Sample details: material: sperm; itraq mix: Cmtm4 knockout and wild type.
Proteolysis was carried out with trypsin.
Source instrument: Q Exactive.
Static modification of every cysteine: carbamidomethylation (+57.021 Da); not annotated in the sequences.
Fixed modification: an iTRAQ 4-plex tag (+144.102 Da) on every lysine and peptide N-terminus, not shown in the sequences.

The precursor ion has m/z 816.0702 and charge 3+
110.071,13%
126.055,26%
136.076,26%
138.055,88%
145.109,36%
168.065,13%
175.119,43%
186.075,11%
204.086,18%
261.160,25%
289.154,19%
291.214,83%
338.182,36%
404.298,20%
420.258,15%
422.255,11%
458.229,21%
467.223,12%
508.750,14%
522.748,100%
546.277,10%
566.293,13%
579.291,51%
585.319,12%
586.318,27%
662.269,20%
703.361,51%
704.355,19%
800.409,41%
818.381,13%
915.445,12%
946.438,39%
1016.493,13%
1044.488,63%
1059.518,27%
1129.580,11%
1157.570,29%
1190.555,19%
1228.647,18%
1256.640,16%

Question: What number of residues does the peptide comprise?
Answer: Its length is 19 residues.

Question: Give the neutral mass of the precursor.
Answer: Neutral mass = 3 × (m/z − 1.00728) = 2445.189 Da.

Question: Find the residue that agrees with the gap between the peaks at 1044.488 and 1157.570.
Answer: The interval measures 113.082 and matches leucine or isoleucine (L/I), residue mass 113.084.

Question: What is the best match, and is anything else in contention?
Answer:
#1 MRPEQEELVMLGADHVEYR | high

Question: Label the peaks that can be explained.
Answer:
522.748: b7++
1044.488: b7
579.291: b8++
175.119: y1
946.438: y8
338.182: y2
145.109: whole tag
1157.570: b8
1059.518: y9
136.076: immonium Y
458.229: b6++
1190.555: y10
1228.647: a9
1256.640: b9
1016.493: a7
566.293: y4
110.071: immonium H
818.381: y6
467.223: y3
915.445: b6
1129.580: a8

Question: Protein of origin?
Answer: Protein-tyrosine sulfotransferase 2 (Tpst2, O88856), residues 44 to 62.